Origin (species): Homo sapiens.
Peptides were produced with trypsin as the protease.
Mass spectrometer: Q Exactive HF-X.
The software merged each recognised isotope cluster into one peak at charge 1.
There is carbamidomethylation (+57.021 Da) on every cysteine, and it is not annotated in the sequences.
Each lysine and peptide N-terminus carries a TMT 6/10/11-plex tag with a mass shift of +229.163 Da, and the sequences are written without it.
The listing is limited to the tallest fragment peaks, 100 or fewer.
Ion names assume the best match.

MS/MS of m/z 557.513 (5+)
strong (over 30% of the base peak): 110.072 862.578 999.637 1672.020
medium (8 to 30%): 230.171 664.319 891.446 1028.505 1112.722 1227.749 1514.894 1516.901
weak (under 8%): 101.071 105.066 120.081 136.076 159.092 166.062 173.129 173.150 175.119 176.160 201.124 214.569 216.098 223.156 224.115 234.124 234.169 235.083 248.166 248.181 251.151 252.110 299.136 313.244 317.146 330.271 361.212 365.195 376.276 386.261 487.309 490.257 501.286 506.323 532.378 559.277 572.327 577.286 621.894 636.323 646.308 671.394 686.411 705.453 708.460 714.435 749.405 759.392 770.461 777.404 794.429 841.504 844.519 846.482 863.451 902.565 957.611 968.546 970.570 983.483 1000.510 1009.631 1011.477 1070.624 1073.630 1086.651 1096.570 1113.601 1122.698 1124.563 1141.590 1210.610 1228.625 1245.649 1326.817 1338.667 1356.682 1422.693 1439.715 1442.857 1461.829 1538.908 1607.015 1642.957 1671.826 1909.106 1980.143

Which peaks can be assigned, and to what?
101.071: Q immonium
110.072: H immonium
173.129: SI-28 internal
201.124: SI internal
216.098: SQ internal
223.156: HI-28 internal
224.115: NH-28 internal
230.171: whole tag
251.151: HI internal
252.110: NH internal
299.136: SQT-18 internal
317.146: SQT internal
361.212: b1
365.195: INH internal
376.276: y1
487.309: y2-18
490.257: b2
559.277: b3-18
577.286: b3
636.323: a4
646.308: b4-18
664.319: b4
714.435: y8^2+
749.405: a5
759.392: b5-18
777.404: b5
862.578: y3
863.451: a6
891.446: b6
999.637: y4
1000.510: a7
1011.477: b7-17
1028.505: b7
1112.722: y5
1113.601: a8
1124.563: b8-17
1141.590: b8
1210.610: b9-18
1227.749: y6
1228.625: b9
1326.817: y7
1338.667: b10-18
1356.682: b10
1439.715: b11-18
1538.908: y9-17
1642.957: y10
1671.826: b13

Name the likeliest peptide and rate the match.
1. MESSINHISQTVDIHKEK	high, 99%

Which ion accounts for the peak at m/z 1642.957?
Ion y10 is the peak at m/z 1642.957: the last 10 residues (SQTVDIHKEK), charge 1+.

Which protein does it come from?
Abl interactor 1 (ABI1, Q8IZP0), residues 86 to 103; the same sequence is also encoded elsewhere (other genes: 1).